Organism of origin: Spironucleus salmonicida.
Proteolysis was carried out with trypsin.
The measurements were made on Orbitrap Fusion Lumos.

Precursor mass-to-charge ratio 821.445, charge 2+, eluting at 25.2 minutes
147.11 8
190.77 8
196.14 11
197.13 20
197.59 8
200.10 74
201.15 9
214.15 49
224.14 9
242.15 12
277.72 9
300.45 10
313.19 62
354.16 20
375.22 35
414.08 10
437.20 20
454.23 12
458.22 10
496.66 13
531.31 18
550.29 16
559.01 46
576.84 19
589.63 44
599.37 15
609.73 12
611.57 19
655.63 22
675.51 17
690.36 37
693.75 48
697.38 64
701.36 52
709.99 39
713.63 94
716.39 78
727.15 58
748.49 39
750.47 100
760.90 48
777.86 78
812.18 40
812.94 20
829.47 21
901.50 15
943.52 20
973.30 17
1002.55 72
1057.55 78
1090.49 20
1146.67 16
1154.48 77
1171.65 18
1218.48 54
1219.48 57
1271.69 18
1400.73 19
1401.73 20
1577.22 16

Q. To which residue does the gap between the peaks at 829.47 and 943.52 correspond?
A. The step is 114.05; asparagine (N) has residue mass 114.04 and matches it.

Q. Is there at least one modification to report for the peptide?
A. No, none.

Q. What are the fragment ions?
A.
mz,ion
147.11,y1+ +K
375.22,y3+ +VE
531.31,y5+ +GV
716.39,y7+ +GQ
829.47,y8+ +I
943.52,y9+ +N
1057.55,y10+ +N
1271.69,y12+ +TL
1400.73,y13+ +E
242.15,b2+ +QI
224.14,b2-H2O+
354.16,b3-NH3+
454.23,b4-H2O+
214.15,a2+
458.22,internal ETLN
1401.73,y13+ M+1

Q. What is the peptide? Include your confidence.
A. QIETLNNIGQGVVEK
P(correct): 99%

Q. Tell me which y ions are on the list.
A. y1, y3, y5, y7, y8, y9, y10, y12 and y13.

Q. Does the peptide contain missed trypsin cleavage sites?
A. There are none.

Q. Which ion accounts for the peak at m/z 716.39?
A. m/z 716.39: y7+, the last 7 residues (GQGVVEK), charge 1+.

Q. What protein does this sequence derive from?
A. Uncharacterized protein (SS50377_18679, V6LBK3), residues 495 to 509.